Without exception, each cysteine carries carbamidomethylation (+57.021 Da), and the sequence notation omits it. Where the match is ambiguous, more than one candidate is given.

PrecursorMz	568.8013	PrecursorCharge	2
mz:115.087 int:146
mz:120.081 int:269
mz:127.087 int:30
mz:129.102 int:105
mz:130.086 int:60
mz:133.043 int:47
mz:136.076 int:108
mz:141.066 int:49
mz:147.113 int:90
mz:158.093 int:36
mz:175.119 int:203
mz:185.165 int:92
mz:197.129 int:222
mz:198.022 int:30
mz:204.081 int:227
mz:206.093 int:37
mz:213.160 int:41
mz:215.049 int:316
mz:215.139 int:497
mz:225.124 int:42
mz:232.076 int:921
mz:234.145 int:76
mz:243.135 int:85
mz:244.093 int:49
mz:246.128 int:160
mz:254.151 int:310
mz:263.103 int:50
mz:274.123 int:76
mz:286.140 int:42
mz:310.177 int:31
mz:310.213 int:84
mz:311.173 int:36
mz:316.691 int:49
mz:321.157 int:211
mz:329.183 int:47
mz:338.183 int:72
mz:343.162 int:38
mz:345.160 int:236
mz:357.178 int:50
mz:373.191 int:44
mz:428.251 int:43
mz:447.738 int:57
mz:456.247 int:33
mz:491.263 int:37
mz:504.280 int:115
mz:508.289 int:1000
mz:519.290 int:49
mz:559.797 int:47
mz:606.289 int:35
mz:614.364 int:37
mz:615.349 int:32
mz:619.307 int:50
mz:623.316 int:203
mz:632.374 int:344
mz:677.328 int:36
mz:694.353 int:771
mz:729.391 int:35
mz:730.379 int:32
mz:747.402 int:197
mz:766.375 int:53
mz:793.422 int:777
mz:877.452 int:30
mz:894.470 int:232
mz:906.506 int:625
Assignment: ELFDLRESK (99%)
Modifications: none
Formula: C50H81N13O17
Mass error: +0.6 ppm
Explained intensity: 24%
Bonds covered: 7 of 8
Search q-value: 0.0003
Source protein: Bacterial sodium:citrate symporter (citS, D5RB20)
Position in protein: 8-16
Observed mass: 1135.588 Da
Residues the ladder does not order: R6-E7
Annotation: 120.081 -> imm. F; 129.102 -> y(1)-H2O; 130.086 -> y(1)-NH3; 147.113 -> y(1); 215.139 -> a(2); 225.124 -> b(2)-H2O; 234.145 -> y(2); 243.135 -> b(2); 316.691 -> y(5)++; 447.738 -> y(7)++; 504.280 -> y(8)++; 519.290 -> y(4); 559.797 -> prec-H2O++; 614.364 -> y(5)-H2O; 615.349 -> y(5)-NH3; 632.374 -> y(5); 729.391 -> y(6)-H2O; 730.379 -> y(6)-NH3; 747.402 -> y(6); 877.452 -> y(7)-NH3; 894.470 -> y(7)
Further peaks fit a co-eluting peptide: ACLVADGIYR (2+), giving 175.119 -> y(1); 232.076 -> b(2); 338.183 -> y(2); 345.160 -> b(3); 508.289 -> y(4); 623.316 -> y(5); 694.353 -> y(6); 793.422 -> y(7); 906.506 -> y(8)

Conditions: Taxon: Fusobacterium nucleatum subsp. nucleatum ATCC 23726. Sample details: strain: ATCC 23726; material: cells; genome: NZ_CP028109.1. Proteins were digested with trypsin. These are HCD spectra acquired on Orbitrap Fusion.